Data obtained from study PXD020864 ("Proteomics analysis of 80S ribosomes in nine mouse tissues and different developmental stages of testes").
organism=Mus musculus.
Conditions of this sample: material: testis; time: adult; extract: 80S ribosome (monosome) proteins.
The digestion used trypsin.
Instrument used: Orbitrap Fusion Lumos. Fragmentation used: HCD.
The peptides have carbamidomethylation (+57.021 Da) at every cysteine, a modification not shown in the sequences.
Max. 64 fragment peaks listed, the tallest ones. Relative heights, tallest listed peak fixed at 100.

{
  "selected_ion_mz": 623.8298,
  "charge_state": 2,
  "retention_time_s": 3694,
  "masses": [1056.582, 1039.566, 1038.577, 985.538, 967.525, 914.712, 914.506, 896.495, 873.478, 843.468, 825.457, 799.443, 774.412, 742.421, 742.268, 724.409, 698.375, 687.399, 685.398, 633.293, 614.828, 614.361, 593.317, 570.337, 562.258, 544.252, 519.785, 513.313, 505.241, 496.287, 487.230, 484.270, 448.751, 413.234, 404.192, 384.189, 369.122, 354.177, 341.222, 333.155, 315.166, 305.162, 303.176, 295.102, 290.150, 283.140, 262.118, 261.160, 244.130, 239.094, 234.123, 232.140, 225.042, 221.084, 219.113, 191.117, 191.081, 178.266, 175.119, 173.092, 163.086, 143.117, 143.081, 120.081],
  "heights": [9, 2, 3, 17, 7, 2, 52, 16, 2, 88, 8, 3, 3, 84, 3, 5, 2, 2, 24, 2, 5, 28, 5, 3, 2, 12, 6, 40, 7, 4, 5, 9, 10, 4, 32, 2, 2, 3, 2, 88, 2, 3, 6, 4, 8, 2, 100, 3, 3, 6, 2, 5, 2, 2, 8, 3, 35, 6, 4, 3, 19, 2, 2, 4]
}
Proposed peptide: [Carbamyl]-FAAATGATPIAGR
Probability: 90%
Mods: carbamylation on the N-terminus
Theoretical neutral mass: 1245.6466 Da
Mass error: -1.2 ppm
Intensity explained: 90%
Protein match: Small ribosomal subunit protein uS2 (Rpsa, P14206)
Taxon: Mus musculus
Neutral mass: 1245.645 Da
Residues whose order the peaks leave open: P9-I10
Ions assigned: immonium F at 120.081, internal-AA at 143.081, a(1)+ at 163.086, internal-AT at 173.092, y(1)+ at 175.119, b(1)+ at 191.081, y(2)+ at 232.140, a(2)+ at 234.123, internal-AAT at 244.130, b(2)+ at 262.118, y(3)+ at 303.176, a(3)+ at 305.162, internal-AAAT at 315.166, b(3)+ at 333.155, b(4)+ at 404.192, y(9)-H2O++ at 413.234, y(10)-H2O++ at 448.751, y(11)-H2O++ at 484.270, b(5)-H2O+ at 487.230, y(5)-NH3+ at 496.287, b(5)+ at 505.241, y(5)+ at 513.313, y(12)-H2O++ at 519.785, b(6)-H2O+ at 544.252, b(6)+ at 562.258, y(6)+ at 614.361, prec-H2O++ at 614.828, b(7)+ at 633.293, y(7)+ at 685.398, y(8)-H2O+ at 724.409, y(8)+ at 742.421, y(9)-H2O+ at 825.457, y(9)+ at 843.468, y(10)-H2O+ at 896.495, y(10)+ at 914.506, y(11)-H2O+ at 967.525, y(11)+ at 985.538, y(12)-H2O+ at 1038.577, y(12)+ at 1056.582